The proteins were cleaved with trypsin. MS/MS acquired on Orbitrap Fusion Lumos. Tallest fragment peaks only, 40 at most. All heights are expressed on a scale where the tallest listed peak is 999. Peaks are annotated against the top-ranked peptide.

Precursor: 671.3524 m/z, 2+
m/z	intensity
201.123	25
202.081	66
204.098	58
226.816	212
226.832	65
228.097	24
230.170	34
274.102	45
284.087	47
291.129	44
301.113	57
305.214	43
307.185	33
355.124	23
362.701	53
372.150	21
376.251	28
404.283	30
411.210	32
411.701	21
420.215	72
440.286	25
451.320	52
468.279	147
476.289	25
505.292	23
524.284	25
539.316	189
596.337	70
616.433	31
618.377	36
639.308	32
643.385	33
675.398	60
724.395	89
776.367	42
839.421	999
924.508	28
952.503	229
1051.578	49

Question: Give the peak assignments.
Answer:
y2 +NA	204.098
y3 +S	291.129
b1 +[TMTpro]-Y	468.279
b2 +A	539.316
b3 +G	596.337
b4 +Q	724.395
b5 +D	839.421
b6 +I	952.503
b7 +V	1051.578
y3-NH3	274.102
a1	440.286
a6	924.508
int(SN)	202.081
int(GQD)	301.113
int(AGQD)	372.150
cleaved tag	305.214

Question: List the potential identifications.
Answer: [TMTpro]-YAGQDIVSNA [99%]

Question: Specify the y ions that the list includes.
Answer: y2 and y3.